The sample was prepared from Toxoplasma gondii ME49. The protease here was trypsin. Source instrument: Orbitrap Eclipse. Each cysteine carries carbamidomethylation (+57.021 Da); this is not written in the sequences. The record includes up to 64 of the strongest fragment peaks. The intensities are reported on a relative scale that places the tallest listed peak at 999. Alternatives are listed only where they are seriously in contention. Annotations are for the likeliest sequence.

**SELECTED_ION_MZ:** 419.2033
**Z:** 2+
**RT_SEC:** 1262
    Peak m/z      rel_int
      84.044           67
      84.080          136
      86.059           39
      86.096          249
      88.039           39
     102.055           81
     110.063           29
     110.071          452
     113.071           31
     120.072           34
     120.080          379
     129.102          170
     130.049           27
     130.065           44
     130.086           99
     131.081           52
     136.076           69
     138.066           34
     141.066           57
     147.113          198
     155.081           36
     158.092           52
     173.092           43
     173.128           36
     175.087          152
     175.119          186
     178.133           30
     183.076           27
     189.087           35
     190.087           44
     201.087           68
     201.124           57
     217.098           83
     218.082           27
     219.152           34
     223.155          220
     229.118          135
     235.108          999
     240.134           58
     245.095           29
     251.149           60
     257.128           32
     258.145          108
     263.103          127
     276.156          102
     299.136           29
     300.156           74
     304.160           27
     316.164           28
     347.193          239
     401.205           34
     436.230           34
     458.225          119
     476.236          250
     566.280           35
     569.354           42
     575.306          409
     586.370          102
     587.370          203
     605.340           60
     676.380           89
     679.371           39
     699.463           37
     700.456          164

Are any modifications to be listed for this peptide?
Modifications to report: none.

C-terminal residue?
K = lysine.

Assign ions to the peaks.
- 84.044: Imm-E-H2O
- 84.080: Imm-K-NH3
- 88.039: a1+
- 102.055: Imm-E
- 120.080: Imm-F
- 129.102: y1-H2O+
- 130.086: y1-NH3+
- 147.113: y1+
- 173.092: internal EA-CO
- 183.076: internal EA-H2O
- 201.087: internal EA
- 201.124: internal VE-CO
- 229.118: internal VE
- 235.108: a2+
- 245.095: b2-H2O+
- 258.145: y2-H2O+
- 263.103: b2+
- 276.156: y2+
- 300.156: internal VEA
- 347.193: y3+
- 458.225: y4-H2O+
- 476.236: y4+
- 575.306: y5+

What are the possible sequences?
- DFVEAEK - confident, 99%

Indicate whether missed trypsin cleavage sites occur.
The peptide contains none.

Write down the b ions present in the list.
b2.

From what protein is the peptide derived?
Integral membrane protein, putative (TGME49_266800, A0A125YL81), residues 128 to 134.